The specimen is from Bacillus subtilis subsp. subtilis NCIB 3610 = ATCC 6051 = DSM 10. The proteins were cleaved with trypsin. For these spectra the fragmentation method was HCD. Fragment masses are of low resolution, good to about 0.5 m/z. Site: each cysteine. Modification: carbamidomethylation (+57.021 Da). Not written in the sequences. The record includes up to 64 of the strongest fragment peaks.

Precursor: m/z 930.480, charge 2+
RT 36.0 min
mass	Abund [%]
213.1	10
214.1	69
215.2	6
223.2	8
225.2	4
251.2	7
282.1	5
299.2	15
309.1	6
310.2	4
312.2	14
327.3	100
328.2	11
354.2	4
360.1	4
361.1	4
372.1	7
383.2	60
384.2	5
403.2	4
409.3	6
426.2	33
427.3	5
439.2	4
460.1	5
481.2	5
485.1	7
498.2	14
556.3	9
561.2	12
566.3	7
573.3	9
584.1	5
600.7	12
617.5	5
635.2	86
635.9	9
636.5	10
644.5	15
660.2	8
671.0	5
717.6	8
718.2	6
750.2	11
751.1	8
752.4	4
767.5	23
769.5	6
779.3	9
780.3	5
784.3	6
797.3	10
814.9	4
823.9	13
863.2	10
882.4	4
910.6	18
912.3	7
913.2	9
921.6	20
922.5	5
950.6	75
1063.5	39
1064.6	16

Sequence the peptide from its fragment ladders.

The precursor sits at m/z 930.480 with charge 2+, so the neutral mass is 1858.945 Da.

y series from the C-terminal end, starting value H2O + H+ (19.018):
y2 312.2: +293.2 = a gap that could be H + R
y3 383.2: +71.0 = A
y4 498.2: +115.0 = D
y5 635.2: +137.0 = H
y6 750.2: +115.0 = D
y7 863.2: +113.0 = L/I
y8 950.6: +87.4 = S
y9 1063.5: +112.9 = L/I
The whole peptide (MH+) lies 796.5 above the last y ion, matching a gap of unknown composition

The b series is read from the N-terminus and starts from a proton (1.007):
b2 214.1: +213.1 = a gap that could be G + R, or N + V
b3 327.3: +113.2 = L/I
b4 426.2: +98.9 = V
b5 573.3: +147.1 = F
b6 660.2: +86.9 = S
b7 797.3: +137.1 = H
b8 910.6: +113.3 = L/I

Combined: (213.1 Da)LVFSHLSLDHDA(293.2 Da). These steps give only the mass of each gap. Each L may be isoleucine.

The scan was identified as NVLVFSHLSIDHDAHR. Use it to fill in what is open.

213.1 Da is NV, whose residues add up to 213.111.
293.2 Da is HR, whose residues add up to 293.160.
The whole peptide comes to 1858.944 Da, against 1858.945 measured.

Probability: 99%
Fragment ions: b2 214.1, a3 299.2, b3-H2O 309.1, y2 312.2, b3 327.3, y3 383.2, y3 13C 384.2, b4-NH3 409.3, b4 426.2, b4 13C 427.3, y4-NH3 481.2, y4 498.2, b5-NH3 556.3, b5 573.3, y10 2+ 600.7, y5 635.2, y11 2+ 644.5, b6 660.2, y6 750.2, y13 2+ 767.5, a7 769.5, b7-H2O 779.3, b7 797.3, y14 2+ 823.9, y7 863.2, b8 910.6, precursor-H2O 2+ 921.6, y8 950.6, y9 1063.5, y9 13C 1064.6